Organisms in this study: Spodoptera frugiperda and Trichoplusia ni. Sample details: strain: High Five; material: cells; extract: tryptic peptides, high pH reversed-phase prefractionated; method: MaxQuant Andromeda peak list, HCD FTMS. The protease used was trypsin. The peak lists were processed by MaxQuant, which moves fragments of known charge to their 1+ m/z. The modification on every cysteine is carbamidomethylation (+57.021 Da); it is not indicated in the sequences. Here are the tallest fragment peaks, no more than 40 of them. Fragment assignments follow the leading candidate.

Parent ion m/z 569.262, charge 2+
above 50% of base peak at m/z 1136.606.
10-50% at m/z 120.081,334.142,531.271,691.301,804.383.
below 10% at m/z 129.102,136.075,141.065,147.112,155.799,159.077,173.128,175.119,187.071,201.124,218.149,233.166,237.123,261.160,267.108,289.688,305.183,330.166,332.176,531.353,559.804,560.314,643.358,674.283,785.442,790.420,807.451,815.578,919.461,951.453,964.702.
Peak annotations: 175.119 y1 +R | 531.271 y4 +PVC | 691.301 y5 +C | 804.383 y6 +L | 951.453 y7 +F | 187.071 b2 +GE | 334.142 b3 +F | 159.077 a2 | 233.166 int FL-CO | 261.160 int FL | 120.081 imm(F)
Best candidate: GEFLCPVCR, probability 0.99
Mods: only the fixed ones | Cleavages seen: 5 of 8 | Precursor neutral mass: 1136.509 Da | Order not fixed by the main ion series: G1-E2, P6-C8